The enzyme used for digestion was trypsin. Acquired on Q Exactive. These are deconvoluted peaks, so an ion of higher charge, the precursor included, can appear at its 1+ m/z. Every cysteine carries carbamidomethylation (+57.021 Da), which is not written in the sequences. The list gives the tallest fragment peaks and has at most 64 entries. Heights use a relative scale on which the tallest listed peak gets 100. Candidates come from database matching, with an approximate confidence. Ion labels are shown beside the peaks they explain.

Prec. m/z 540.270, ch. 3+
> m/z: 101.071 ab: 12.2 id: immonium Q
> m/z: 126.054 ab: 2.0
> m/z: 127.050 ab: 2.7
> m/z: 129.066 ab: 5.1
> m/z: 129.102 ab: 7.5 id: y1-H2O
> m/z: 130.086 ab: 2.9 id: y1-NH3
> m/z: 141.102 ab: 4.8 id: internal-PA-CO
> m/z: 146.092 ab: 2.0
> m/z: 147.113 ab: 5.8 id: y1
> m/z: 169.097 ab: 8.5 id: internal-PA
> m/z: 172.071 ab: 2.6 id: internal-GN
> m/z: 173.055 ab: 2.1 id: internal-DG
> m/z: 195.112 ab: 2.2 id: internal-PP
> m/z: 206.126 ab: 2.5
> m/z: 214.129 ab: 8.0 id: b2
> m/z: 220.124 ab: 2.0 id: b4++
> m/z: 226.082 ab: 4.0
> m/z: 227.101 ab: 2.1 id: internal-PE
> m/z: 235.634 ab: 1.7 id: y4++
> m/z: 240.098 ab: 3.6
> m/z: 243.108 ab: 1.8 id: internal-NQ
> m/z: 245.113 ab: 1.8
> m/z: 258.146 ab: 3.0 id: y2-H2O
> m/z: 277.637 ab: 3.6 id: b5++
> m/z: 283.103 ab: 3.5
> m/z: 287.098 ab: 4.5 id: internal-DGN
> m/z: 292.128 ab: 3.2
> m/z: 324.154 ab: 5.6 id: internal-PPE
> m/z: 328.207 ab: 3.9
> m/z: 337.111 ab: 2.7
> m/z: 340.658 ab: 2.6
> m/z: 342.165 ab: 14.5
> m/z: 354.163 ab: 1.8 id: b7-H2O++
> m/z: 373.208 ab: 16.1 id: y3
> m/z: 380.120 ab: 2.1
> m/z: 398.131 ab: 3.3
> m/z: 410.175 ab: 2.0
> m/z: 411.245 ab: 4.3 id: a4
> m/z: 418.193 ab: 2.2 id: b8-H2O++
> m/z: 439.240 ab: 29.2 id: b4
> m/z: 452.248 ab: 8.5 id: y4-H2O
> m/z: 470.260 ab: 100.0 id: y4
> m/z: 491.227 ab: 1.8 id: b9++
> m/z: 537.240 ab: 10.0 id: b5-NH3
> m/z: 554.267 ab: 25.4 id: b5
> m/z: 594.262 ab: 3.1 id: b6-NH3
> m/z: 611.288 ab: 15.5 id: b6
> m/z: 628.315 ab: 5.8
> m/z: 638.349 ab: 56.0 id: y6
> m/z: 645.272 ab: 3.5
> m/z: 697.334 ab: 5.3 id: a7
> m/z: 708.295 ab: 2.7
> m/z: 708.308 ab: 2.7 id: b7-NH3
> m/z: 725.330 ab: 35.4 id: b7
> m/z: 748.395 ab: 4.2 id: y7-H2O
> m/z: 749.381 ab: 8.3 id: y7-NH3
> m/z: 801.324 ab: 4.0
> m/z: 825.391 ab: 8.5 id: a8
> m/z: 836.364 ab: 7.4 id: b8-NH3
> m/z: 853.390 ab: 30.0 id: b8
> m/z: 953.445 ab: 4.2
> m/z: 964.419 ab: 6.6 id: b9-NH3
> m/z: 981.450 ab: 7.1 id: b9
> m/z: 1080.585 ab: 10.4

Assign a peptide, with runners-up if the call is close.
RGPQDGNQQPAPPEK
Match confidence: 0.99

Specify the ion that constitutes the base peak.
Ion: y4. m/z: 470.260. Corresponds to the last 4 residues (PPEK), charge 1+.

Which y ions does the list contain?
y1, y3, y4 and y6.